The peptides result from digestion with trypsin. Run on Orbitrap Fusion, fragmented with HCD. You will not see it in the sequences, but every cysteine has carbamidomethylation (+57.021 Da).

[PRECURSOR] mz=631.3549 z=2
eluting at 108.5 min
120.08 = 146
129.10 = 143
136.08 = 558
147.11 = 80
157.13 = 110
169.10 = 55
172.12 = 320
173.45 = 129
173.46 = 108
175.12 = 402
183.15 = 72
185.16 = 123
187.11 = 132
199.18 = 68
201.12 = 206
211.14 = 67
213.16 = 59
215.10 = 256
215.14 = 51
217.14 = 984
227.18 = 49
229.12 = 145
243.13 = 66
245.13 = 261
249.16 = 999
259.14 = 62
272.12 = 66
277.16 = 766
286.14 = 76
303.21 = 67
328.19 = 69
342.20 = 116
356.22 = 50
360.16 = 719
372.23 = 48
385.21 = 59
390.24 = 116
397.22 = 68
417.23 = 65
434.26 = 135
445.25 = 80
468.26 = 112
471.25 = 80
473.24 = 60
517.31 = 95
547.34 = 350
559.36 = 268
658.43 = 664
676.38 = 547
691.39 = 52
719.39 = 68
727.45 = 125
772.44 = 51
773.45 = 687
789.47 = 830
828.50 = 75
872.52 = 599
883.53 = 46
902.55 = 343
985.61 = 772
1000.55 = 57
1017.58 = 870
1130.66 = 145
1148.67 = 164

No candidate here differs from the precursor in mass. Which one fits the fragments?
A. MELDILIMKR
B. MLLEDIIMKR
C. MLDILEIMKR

MLDILEIMKR (C).

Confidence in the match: 0.99
Explained peaks: y1 (175.12), a2 (217.14), b2 (245.13), y2 (303.21), LDI internal (342.20), ILE internal (356.22), b3 (360.16), y3-17 (417.23), y3 (434.26), a4 (445.25), DILE internal (471.25), b4 (473.24), y4 (547.34), y5 (676.38), y6-17 (772.44), y6 (789.47), y7 (902.55), y8-17 (1000.55), y8 (1017.58), y9 (1130.66)
Likely also present: IYLVDVGLLTR (2+, m/z 631.38): b2 (277.16), b3 (390.24), y5 (559.36), y6 (658.43), y7 (773.45), y8 (872.52), y9 (985.61), y10 (1148.67)